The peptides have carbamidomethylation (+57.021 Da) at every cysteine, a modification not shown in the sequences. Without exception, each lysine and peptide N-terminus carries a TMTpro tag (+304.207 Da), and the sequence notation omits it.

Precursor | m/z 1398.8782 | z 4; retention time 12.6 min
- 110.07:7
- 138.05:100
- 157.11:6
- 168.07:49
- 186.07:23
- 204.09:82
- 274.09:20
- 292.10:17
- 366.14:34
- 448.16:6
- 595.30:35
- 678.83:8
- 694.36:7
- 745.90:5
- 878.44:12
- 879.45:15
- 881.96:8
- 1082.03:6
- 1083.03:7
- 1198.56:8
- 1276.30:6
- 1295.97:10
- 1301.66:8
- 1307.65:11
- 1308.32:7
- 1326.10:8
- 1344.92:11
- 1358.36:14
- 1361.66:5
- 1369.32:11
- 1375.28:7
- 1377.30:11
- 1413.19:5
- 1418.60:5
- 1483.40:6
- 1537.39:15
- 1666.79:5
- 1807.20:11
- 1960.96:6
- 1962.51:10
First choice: unassigned
Observed mass: 5591.484 Da

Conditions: The sample was sourced from Homo sapiens. Conditions of this sample: run type: fraction series; material: spinal cord tissue; extract: high-pH reversed-phase peptide fraction; fraction: 58. The protein sample was treated with trypsin for digestion. The mass spectrometer used was Orbitrap Astral, with HCD as the fragmentation method.